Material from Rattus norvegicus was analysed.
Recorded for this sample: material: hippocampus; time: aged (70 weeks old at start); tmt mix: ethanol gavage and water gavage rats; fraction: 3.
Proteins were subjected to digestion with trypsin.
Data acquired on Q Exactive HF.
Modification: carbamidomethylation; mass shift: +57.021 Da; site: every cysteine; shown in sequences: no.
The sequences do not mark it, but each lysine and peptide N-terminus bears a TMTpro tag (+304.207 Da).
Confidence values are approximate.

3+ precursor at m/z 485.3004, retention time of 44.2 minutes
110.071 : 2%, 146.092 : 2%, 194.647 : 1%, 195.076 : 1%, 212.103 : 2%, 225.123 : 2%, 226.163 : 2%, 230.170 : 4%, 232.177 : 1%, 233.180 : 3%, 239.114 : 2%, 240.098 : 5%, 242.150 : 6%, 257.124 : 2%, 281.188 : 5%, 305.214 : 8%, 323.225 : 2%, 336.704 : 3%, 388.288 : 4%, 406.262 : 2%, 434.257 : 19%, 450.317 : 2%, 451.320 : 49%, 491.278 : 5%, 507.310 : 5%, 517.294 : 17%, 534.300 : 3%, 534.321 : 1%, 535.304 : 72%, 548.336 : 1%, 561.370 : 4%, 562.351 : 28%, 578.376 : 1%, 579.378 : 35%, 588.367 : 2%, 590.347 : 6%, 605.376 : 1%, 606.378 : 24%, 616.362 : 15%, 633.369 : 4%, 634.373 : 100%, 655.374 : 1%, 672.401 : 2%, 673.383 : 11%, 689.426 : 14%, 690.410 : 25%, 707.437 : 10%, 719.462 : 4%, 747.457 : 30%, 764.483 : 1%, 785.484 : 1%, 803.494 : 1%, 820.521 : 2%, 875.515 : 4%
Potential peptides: {"ETVLQQK": "confident, 99%"}
Modifications: only the fixed ones
Molecular formula: C52[13C]14H114N12[15N]4O19
Precursor error: -0.2 ppm
Share of listed intensity explained: 85%
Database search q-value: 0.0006
Fragment assignments:
| m/z | ion |
|---|---|
| 226.163 | y1++ |
| 242.150 | LQ internal |
| 257.124 | QQ internal |
| 305.214 | intact tag |
| 406.262 | a1 |
| 434.257 | b1 |
| 451.320 | y1 |
| 507.310 | a2 |
| 517.294 | b2-H2O |
| 535.304 | b2 |
| 561.370 | y2-H2O |
| 562.351 | y2-NH3 |
| 579.378 | y2 |
| 606.378 | a3 |
| 616.362 | b3-H2O |
| 634.373 | b3 |
| 689.426 | y3-H2O |
| 690.410 | y3-NH3 |
| 707.437 | y3 |
| 719.462 | a4 |
| 747.457 | b4 |
| 803.494 | y4-NH3 |
| 820.521 | y4 |
| 875.515 | b5 |